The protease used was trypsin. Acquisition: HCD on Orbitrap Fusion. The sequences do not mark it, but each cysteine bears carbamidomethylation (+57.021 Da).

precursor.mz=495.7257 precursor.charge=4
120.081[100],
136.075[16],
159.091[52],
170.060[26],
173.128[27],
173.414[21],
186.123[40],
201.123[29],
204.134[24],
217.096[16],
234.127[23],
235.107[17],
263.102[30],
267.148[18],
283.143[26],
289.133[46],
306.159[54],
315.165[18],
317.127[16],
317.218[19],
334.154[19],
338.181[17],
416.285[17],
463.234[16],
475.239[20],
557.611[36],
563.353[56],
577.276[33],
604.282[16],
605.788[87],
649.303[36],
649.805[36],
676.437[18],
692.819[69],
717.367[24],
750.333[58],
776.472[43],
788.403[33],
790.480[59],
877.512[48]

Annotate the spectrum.
338.18: y2 +YR | 475.24: y3 +H | 604.28: y4 +E | 717.37: y5 +L | 788.40: y6 +A | 463.23: y7^2 +H | 577.28: y10^2 +GNG | 605.79: y11^2 +G | 649.30: y12^2 +S | 692.82: y13^2 +S | 750.33: y14^2 +D | 334.15: b2 +WF | 306.16: a2 | 235.11: internal FD-CO | 263.10: internal FD | 120.08: imm. F | 136.08: imm. Y | 159.09: imm. W | 649.81: y12^2 13C

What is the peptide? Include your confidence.
WFFDSSGGNGHALEHYR
Posterior probability: 99%
Apparently also in the isolation window: LSNIFVIGK, 2+, precursor 495.80. Ions: 201.12: b2 | 204.13: y2 | 315.17: b3 | 317.22: y3 | 416.29: y4 | 563.35: y5 | 676.44: y6 | 790.48: y7 | 877.51: y8